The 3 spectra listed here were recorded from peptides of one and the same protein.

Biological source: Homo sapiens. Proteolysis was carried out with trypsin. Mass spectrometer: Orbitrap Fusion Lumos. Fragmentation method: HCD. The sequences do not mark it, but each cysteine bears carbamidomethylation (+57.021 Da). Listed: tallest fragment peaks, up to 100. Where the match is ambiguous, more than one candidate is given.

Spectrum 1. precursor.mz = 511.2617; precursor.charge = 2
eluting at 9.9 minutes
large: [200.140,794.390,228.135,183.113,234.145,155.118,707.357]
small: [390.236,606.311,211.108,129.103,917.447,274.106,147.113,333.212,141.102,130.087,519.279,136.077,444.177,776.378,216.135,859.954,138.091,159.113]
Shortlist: {"NLSTSEGVSK": "confident, 99%"}
Annotated peaks: 200.14 is a2 | 794.39 is y8 | 228.14 is b2 | 234.15 is y2 | 707.36 is y7 | 390.24 is y4 | 606.31 is y6 | 211.11 is b2-17 | 129.10 is y1-18 | 274.11 is int SEG | 147.11 is y1 | 333.21 is y3 | 130.09 is y1-17 | 519.28 is y5 | 776.38 is y8-18 | 216.14 is y2-18

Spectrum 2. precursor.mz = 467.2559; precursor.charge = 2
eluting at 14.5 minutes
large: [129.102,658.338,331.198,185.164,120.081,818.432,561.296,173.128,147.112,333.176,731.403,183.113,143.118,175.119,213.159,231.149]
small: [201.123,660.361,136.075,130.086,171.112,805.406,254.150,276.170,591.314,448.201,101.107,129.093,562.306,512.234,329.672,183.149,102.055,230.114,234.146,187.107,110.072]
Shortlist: {"KFPLDGEK": "confident, 99%"}
Annotated peaks: 129.10 is y1-18 | 658.34 is y6 | 120.08 is imm(F) | 147.11 is y1 | 333.18 is y3 | 130.09 is y1-17 | 805.41 is y7 | 276.17 is b2 | 448.20 is y4 | 101.11 is a1 | 512.23 is int PLDGE | 329.67 is y6^2 | 102.06 is imm(E)

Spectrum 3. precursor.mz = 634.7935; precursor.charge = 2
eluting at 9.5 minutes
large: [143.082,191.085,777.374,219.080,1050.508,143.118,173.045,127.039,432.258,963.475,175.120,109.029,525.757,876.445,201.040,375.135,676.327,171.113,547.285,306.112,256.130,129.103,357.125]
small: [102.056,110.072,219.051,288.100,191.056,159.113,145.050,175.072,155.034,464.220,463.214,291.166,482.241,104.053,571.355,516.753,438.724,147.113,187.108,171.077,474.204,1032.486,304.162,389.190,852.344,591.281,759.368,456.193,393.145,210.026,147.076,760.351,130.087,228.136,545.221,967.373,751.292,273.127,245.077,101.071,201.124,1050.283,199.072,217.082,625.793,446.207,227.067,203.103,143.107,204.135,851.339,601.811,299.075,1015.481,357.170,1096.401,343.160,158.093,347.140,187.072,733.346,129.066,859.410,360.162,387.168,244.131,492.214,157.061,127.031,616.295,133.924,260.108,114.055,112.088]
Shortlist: {"SMSSVTEDKER": "confident, 99%"}
Annotated peaks: 191.09 is a2 | 777.37 is y6 | 219.08 is b2 | 1050.51 is y9 | 432.26 is y3 | 963.48 is y8 | 175.12 is y1 | 525.76 is y9^2 | 876.45 is y7 | 375.14 is b4-18 | 676.33 is y5 | 547.29 is y4 | 306.11 is b3 | 102.06 is imm(E) | 288.10 is b3-18 | 159.11 is int SV-28 | 175.07 is int SS | 464.22 is a5 | 482.24 is y8^2 | 104.05 is imm(M) | 516.75 is y9-18^2 | 438.72 is y7^2 | 187.11 is int SV | 474.20 is b5-18 | 304.16 is y2 | 389.19 is y6^2 | 591.28 is y10^2 | 759.37 is y6-18 | 393.15 is b4 | 147.08 is int SS-28 | 760.35 is y6-17 | 245.08 is int ED | 201.12 is int VT | 217.08 is int ED-28 | 625.79 is p-18^2 | 227.07 is int ED-18 | 158.09 is y1-17 | 859.41 is y7-17 | 244.13 is int DK | 492.21 is b5 | 157.06 is int SS-18 | 112.09 is imm(R-17)

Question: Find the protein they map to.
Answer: Krev interaction trapped protein 1 (KRIT1, O00522).

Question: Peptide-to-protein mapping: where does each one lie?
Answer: KFPLDGEK (96-103), SMSSVTEDKER (274-284), NLSTSEGVSK (607-616).

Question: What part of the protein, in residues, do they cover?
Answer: Of 736 residues, they cover 29 (4%).